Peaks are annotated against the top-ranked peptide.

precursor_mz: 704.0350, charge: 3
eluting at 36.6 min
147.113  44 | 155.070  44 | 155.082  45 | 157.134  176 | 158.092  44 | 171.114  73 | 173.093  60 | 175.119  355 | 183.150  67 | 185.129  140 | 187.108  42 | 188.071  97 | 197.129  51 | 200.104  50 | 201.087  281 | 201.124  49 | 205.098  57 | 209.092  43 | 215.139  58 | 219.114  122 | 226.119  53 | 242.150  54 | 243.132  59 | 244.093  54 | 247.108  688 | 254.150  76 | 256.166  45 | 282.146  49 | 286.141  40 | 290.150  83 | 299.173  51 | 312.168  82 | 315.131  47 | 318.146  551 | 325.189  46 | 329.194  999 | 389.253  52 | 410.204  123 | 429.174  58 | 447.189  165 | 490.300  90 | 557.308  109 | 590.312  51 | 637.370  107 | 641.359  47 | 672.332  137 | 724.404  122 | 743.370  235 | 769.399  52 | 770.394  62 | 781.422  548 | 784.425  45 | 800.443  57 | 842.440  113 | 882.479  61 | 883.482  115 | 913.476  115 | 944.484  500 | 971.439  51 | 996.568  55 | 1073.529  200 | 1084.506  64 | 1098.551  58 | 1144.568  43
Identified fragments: y1 = 175.119; y3 = 329.194; y5 = 557.308; y6 = 672.332; y7 = 743.370; y8 = 842.440; y9 = 913.476; b2 = 185.129; b3 = 256.166; b8 = 784.425; b12 = 1098.551; y1-NH3 = 158.092; y3-NH3 = 312.168; a2 = 157.134; AGA internal = 200.104; AVA internal = 242.150; GAD internal = 244.093; ADV internal = 286.141; AGAD internal = 315.131
Rank 1: AIAESLAQAGADVAVADLDPGR
Conf.: confident
Elemental formula: C89H148N26O33
Calculated monoisotopic mass: 2109.0702 Da
Precursor error: +6.1 ppm
Bond coverage: 11 of 21
Order not shown by the fragments: A1-I2, E4-Q8, A9-D12, L18-D19, P20-G21

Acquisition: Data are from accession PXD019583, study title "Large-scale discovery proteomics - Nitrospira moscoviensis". Sample from Nitrospira moscoviensis. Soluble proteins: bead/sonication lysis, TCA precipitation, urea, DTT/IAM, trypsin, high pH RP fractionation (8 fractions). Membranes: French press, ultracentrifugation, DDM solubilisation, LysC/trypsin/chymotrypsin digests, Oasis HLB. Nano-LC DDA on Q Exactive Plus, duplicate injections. Sample conditions: strain: M-1; genome: NZ_CP011801.1; material: cells; medium: NOB mineral salts medium with nitrite; setting: membrane bioreactor, steady state; extract: membrane protein fraction (DDM solubilised). Enzymatic digestion was performed using trypsin.